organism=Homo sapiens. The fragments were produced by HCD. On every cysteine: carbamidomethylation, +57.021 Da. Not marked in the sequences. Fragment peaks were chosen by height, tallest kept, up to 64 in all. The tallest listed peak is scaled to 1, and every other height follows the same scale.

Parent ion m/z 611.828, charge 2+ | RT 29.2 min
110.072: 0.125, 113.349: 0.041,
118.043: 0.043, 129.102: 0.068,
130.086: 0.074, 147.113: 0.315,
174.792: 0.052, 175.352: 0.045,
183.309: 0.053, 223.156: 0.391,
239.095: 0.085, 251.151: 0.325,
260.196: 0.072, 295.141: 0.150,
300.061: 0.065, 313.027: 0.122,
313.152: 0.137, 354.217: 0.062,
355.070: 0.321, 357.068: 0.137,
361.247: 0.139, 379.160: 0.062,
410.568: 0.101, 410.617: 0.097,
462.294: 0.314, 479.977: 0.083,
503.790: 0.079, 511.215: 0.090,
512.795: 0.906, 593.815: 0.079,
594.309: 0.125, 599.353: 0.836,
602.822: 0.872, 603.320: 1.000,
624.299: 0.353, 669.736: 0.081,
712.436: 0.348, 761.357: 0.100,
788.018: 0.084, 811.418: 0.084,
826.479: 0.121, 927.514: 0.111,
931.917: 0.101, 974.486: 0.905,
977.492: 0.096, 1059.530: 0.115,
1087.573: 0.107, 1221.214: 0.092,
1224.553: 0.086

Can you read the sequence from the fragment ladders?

Precursor m/z 611.828 at 2+ works out to 1221.641 Da neutral mass.

For the y series, read from the C-terminus and start from water plus a proton (19.018):
y1 147.113: +128.095 = K
y2 260.196: +113.083 = L/I
y3 361.247: +101.051 = T
y4 462.294: +101.047 = T
y5 599.353: +137.059 = H
y6 712.436: +113.083 = L/I
y7 826.479: +114.043 = N
y8 927.514: +101.035 = T
From the final y ion to the whole peptide (MH+): 295.13 = unidentified residues

Starting from a proton (1.007), the b series reads from the N-terminus:
b ion 511.215: +510.208 = unidentified residues
b ion 624.299: +113.084 = L/I
b ion 761.357: +137.058 = H

What the steps support is [295.13]TNLHTTLK; they leave the rest open. L stands for leucine or isoleucine, which have the same mass.

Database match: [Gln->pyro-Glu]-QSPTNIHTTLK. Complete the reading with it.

[Gln->pyro-Glu]-QSP accounts for the 295.13 gap (calc. 295.117).
Calculated mass 1221.635 Da; observed 1221.641 Da.

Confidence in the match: 0.99
Ions assigned: y1 +K 147.113 | y2 +L 260.196 | y3 +T 361.247 | y4 +T 462.294 | y5 +H 599.353 | y6 +I 712.436 | y7 +N 826.479 | y8 +T 927.514 | y9 2+ +P 512.795 | b5 511.215 | b6 +I 624.299 | b7 +H 761.357 | y1-H2O 129.102 | y1-NH3 130.086 | y9-H2O 2+ 503.790 | b4-H2O 379.160 | parent-H2O 2+ 602.822 | parent-NH3 2+ 603.320 | internal IH-CO 223.156 | internal IH 251.151 | internal PTN-H2O 295.141 | internal PTN 313.152 | H immonium 110.072